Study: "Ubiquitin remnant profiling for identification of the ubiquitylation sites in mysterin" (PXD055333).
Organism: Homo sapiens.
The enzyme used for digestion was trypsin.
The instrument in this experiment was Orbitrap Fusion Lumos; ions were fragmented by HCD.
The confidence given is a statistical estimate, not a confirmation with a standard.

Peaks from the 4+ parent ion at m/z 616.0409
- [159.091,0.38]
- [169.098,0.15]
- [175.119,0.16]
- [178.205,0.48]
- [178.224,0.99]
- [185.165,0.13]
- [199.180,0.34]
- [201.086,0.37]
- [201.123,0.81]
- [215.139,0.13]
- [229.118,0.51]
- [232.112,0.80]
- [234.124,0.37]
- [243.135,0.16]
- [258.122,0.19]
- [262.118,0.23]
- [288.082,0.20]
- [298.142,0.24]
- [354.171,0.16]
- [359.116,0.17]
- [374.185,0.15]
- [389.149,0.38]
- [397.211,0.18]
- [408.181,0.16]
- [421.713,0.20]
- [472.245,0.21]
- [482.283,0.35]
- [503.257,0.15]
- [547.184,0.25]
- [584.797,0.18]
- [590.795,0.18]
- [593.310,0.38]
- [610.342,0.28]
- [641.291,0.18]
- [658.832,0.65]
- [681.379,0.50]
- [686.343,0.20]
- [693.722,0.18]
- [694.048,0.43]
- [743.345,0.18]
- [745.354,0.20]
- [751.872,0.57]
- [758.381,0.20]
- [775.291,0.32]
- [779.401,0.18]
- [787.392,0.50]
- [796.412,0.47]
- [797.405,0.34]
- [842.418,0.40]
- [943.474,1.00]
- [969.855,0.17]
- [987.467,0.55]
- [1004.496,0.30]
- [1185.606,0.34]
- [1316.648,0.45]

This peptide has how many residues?
20 residues.

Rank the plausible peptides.
VEC(+57.02)VGDDIAWMK(+114.04)FDAQGHLR
Chance of being right: 99%

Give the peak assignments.
175.119 → y1
482.283 → y4
610.342 → y5
681.379 → y6
796.412 → y7
943.474 → y8
472.245 → y8++
1185.606 → y9
593.310 → y9++
1316.648 → y10
658.832 → y10++
751.872 → y11++
787.392 → y12++
987.467 → y16++
229.118 → b2
389.149 → b3
775.291 → b7
584.797 → y9-NH3++
201.123 → a2
258.122 → internal AW
288.082 → internal GDD
374.185 → internal MK(+114.04)
159.091 → W immonium

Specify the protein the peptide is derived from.
Phosphoenolpyruvate carboxykinase, cytosolic [GTP] (PCK1, P35558), residues 305 to 324.

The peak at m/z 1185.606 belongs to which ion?
m/z 1185.606 represents y9, namely the last 9 residues (KFDAQGHLR), charge 1+.

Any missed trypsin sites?
There are none.